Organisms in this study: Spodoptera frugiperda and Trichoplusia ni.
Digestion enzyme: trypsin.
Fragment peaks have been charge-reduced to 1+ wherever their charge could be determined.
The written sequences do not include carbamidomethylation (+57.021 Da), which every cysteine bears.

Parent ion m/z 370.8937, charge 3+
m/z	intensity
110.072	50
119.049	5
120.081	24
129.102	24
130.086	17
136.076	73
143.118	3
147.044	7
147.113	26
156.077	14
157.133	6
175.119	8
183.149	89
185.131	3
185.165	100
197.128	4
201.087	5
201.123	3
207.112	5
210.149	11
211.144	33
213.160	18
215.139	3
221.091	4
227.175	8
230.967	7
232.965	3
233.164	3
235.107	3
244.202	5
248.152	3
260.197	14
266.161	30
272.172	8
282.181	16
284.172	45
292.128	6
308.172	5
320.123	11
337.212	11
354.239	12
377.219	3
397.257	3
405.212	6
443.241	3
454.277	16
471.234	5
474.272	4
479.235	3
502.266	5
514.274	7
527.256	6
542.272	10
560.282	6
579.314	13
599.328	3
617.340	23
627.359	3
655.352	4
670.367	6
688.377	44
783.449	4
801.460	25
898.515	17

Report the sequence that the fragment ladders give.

The 3+ precursor ion, m/z 370.8937, has neutral mass 1109.659 Da.

y series, C-terminal residue first, counted from water plus a proton (19.018):
y1 147.113: +128.095 = K
y2 284.172: +137.059 = H
y3 397.257: +113.085 = L/I
y4 454.277: +57.020 = G
y5 617.340: +163.063 = Y
y6 688.377: +71.037 = A
y7 801.460: +113.083 = L/I
y8 898.515: +97.055 = P
Mass difference, last y ion to MH+: 212.15 = a gap, perhaps L/I + V

Together the steps give [212.15]PLAYGLHK, with each open stretch written as its mass. Leu and Ile weigh the same, so both are written L.

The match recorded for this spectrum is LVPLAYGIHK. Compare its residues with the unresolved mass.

The gap of 212.15 is LV, calculated 212.152.
The peptide's calculated mass is 1109.660 Da.

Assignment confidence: high, 99%
Fragment ions:
y1 147.113
y2 284.172
y3 397.257
y4 454.277
y5 617.340
y6 688.377
y7 801.460
y8 898.515
b2 213.160
y1-H2O 129.102
y1-NH3 130.086
y2-H2O 266.161
a2 185.165
internal PL-CO 183.149
internal VP 197.128
internal AY-CO 207.112
internal PL 211.144
internal YG 221.091
internal AY 235.107
internal PLA 282.181
internal AYG 292.128
internal GIH 308.172
internal LAYG 405.212
internal YGIH 471.234
internal PLAYG 502.266
imm. H 110.072
imm. Y 136.076